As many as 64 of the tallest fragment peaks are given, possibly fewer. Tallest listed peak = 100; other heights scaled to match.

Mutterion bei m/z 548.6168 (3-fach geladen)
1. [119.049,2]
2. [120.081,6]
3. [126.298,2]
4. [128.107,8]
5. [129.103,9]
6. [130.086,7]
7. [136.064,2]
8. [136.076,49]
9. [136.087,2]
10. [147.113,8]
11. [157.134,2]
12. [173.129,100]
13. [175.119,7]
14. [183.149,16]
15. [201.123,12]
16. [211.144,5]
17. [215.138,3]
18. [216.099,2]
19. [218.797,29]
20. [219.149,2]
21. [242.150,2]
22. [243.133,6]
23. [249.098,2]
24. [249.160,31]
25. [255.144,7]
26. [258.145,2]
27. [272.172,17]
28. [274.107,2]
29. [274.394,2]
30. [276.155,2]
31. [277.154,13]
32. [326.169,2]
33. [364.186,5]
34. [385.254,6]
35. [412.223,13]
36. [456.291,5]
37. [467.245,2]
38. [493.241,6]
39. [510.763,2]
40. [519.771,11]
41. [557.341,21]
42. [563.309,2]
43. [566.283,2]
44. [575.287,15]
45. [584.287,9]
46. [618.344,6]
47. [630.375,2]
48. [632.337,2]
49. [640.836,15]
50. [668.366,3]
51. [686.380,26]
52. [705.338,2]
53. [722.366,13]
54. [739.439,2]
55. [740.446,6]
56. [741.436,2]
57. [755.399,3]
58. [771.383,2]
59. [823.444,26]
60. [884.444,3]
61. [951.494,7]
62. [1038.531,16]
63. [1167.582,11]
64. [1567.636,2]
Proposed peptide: SIYLESQHETALPR
How sure: 0.99
Molecular formula: C72H114N20O24 | Error: -1.8 ppm | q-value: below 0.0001 | Species: Drosophila melanogaster
Fragment annotation: 173.129 a(2) | 136.076 immonium Y | 249.160 IY-CO internal | 686.380 y(6) | 823.444 y(7) | 557.341 y(5) | 272.172 y(2) | 183.149 LP-CO internal | 1038.531 y(9) | 575.287 y(10)-H2O(2+) | 640.836 y(11)(2+) | 722.366 y(12)(2+) | 277.154 IY internal | 412.223 y(7)(2+) | 201.123 b(2) | 1167.582 y(10) | 519.771 y(9)(2+) | 584.287 y(10)(2+) | 175.119 y(1) | 255.144 y(2)-NH3 | 951.494 y(8) | 243.133 LE internal | 385.254 y(3) | 364.186 b(3) | 211.144 LP internal | 456.291 y(4) | 215.138 LE-CO internal | 668.366 y(6)-H2O | 467.245 y(8)-H2O(2+) | 216.099 SQ internal | 510.763 y(9)-H2O(2+)

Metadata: Source species: Drosophila melanogaster. Sample conditions: material: flight muscle. The protein sample was treated with trypsin for digestion. MS/MS on Q Exactive HF, fragmentation by HCD.